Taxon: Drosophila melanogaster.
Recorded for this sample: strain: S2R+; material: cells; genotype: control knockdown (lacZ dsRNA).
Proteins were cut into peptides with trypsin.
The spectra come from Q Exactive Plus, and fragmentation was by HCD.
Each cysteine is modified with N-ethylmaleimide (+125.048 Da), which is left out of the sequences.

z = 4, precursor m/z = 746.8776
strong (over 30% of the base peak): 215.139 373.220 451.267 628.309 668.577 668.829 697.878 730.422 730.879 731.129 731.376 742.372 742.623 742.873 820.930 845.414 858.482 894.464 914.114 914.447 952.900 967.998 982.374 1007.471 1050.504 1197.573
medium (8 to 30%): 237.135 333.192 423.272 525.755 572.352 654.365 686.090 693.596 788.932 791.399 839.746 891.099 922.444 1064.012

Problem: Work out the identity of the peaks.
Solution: 373.220: y3; 572.352: y5; 730.422: y7; 858.482: y8; 654.365: y12++; 697.878: y13++; 820.930: y15++; 894.464: y16++; 967.998: y17++; 845.414: y22+++; 891.099: y23+++; 668.577: y23++++; 215.139: b2; 451.267: b4; 791.399: b7; 922.444: b8; 1050.504: b9; 525.755: b9++; 1197.573: b10; 1007.471: b17++; 1064.012: b18++; 788.932: y15-CH4SO++; 423.272: a4; 730.879: precursor-CH4SO++++; 742.372: precursor-H2O++++; 742.623: precursor-NH3++++; 237.135: VH internal; 668.829: y23++++ 13C; 731.129: precursor-CH4SO++++ 13C; 731.376: precursor-CH4SO++++ 13C2; 742.873: precursor-NH3++++ 13C

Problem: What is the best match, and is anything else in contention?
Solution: {"TIVHPNEMQFFM[Oxidation]VSHQAIQGTAKPTR": "99%"}